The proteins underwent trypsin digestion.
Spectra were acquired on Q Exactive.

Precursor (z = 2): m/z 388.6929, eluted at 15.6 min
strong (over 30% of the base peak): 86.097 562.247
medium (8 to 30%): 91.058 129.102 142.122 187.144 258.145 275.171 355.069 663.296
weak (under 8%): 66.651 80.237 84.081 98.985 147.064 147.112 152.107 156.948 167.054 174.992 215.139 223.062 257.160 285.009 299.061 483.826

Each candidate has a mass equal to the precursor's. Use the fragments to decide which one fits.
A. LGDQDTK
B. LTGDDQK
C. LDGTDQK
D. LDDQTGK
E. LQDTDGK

Choice B (LTGDDQK). Count of matched b and y ions: 2 for A, 5 for B, 3 for C, 2 for D and 2 for E.

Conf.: almost certain, 98%
Ion assignments: imm L/I (86.097) | y_5 (562.247) | a_2 (187.144) | y_6 (663.296) | y_2 (275.171) | y_2-NH3 (258.145) | y_1-H2O (129.102) | b_2 (215.139) | y_1 (147.112) | imm K-NH3 (84.081) | y_2-H2O (257.160)